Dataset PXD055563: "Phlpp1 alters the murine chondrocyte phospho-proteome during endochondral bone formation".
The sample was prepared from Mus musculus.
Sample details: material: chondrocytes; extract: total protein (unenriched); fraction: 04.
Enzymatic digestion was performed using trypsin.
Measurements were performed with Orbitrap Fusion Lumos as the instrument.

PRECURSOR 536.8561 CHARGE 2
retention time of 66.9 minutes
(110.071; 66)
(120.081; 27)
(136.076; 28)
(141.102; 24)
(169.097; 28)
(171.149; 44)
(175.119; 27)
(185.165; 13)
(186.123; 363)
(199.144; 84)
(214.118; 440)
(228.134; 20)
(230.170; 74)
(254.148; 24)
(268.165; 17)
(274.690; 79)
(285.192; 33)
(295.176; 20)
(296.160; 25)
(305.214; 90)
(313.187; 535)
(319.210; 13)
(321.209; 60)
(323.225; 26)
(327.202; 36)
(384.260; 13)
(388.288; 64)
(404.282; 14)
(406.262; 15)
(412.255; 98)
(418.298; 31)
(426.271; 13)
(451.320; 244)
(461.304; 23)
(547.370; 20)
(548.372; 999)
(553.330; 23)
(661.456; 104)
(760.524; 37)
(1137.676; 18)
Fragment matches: int VV-CO at 171.149, a2 at 186.123, int VV at 199.144, b2 at 214.118, a3 at 285.192, b3-H2O at 295.176, b3-NH3 at 296.160, tag ion at 305.214, b3 at 313.187, a4 at 384.260, b4 at 412.255, y1 at 451.320, y2 at 548.372, y3 at 661.456, y4 at 760.524
Putative IDs: {"NVVVIPK(+304.21)": 0.98}
Backbone bonds with an ion: 5 of 6 | Residues whose order the peaks leave open: N1-V2